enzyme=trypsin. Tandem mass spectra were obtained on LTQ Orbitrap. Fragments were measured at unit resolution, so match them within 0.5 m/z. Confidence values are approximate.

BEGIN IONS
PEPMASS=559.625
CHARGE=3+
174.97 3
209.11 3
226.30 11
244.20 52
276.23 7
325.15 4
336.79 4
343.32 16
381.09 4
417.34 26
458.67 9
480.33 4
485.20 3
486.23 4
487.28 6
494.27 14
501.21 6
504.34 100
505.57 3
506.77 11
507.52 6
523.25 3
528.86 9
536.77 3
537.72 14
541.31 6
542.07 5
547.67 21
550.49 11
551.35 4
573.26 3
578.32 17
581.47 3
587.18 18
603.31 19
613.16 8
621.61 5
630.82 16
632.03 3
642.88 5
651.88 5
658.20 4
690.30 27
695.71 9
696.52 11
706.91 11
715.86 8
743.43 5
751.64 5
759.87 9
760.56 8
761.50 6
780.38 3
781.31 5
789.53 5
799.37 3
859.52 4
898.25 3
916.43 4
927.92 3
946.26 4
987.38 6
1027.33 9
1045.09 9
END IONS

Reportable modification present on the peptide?
None to report.

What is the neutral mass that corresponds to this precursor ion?
1675.853 Da = 3 × (m/z − 1.00728).

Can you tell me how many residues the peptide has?
Number of residues: 15.

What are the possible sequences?
VFKPVSEEASVSNQR [very strong, 99%]

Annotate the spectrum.
504.34 [y4+]; 690.30 [y6+]; 417.34 [y3+]; 603.31 [y5+]; 587.18 [b11++]; 578.32 [b11-H2O++]; 630.82 [b12++]; 494.27 [b9++]; 537.72 [b10++]; 706.91 [y13-H2O++]; 528.86 [b10-H2O++]; 458.67 [b8++]; 715.86 [y13++]; 487.28 [y4-NH3+]; 651.88 [y12++]; 789.53 [y14++]; 916.43 [b8+]; 486.23 [y4-H2O+]

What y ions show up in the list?
y3, y4, y5, y6, y12, y13 and y14.

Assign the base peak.
mz=504.34; ion=y4+; description=the last 4 residues (SNQR), charge 1+